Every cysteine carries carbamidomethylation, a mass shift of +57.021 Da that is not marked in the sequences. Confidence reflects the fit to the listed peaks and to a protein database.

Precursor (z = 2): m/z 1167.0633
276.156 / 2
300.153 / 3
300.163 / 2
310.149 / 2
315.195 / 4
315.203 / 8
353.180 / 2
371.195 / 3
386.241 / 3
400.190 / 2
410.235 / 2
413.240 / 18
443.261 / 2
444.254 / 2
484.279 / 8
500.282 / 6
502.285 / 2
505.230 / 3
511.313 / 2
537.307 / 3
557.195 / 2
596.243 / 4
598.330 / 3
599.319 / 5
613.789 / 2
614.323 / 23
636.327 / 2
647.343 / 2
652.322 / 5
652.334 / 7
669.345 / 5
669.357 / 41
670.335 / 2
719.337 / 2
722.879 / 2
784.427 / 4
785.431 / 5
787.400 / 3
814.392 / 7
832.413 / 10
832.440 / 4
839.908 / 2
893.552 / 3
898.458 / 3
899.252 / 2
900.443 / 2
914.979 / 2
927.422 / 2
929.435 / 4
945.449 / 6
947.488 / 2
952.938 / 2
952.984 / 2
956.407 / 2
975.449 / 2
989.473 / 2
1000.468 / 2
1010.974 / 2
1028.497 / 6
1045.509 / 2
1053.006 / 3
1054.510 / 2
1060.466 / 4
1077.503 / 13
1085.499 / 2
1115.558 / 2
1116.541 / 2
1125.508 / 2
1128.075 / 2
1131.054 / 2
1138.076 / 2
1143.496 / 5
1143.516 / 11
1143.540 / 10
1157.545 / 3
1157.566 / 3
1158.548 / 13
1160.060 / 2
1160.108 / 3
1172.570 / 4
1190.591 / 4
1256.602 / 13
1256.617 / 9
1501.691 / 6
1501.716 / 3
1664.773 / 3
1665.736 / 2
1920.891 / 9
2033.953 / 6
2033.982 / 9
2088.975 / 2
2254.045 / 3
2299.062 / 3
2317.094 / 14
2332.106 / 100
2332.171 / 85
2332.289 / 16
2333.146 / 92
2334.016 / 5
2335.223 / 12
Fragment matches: 315.203 (y3), 386.241 (y4), 443.261 (y5), 500.282 (y6), 614.323 (y7), 784.427 (y9), 1028.497 (y11), 1143.516 (y12), 1256.617 (y13), 1501.691 (y15), 1664.773 (y16), 1920.891 (y19), 2033.953 (y20), 1053.006 (y21^2+), 300.153 (b3), 413.240 (b4), 484.279 (b5), 598.330 (b6), 669.357 (b7), 832.413 (b8), 1077.503 (b10), 1190.591 (b11), 1125.508 (y12-H2O), 652.334 (b7-NH3), 929.435 (b9-NH3), 1060.466 (b10-NH3), 1172.570 (b11-H2O), 1158.548 (p-NH3^2+)
Peptide call: DLALANAYNMIDEDGINGGAPAK - confident, 99%
Calculated mass: 2332.1005 Da | Error: +4.9 ppm | Explained intensity: 31% | Backbone bonds with an ion: 16 of 22 | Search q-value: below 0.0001 | Protein match: Streptolysin O (D1632_04105, A0A3M7LGB3) | Location: 490-512 | Organism: Chryseobacterium nematophagum | Precursor neutral mass: 2332.112 Da | Order not shown by the fragments: D1-L2, N9-M10, E13-D14, G15-I16, P21-K23

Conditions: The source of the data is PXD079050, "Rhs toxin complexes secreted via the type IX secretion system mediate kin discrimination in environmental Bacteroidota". The sample was prepared from Chryseobacterium nematophagum. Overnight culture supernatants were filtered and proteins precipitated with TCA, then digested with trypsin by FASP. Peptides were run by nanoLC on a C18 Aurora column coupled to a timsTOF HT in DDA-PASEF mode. Recorded for this sample: material: culture supernatant (secreted proteins); time: overnight culture; extract: TCA precipitation. Peptides were produced with trypsin as the protease. The instrument used was timsTOF HT.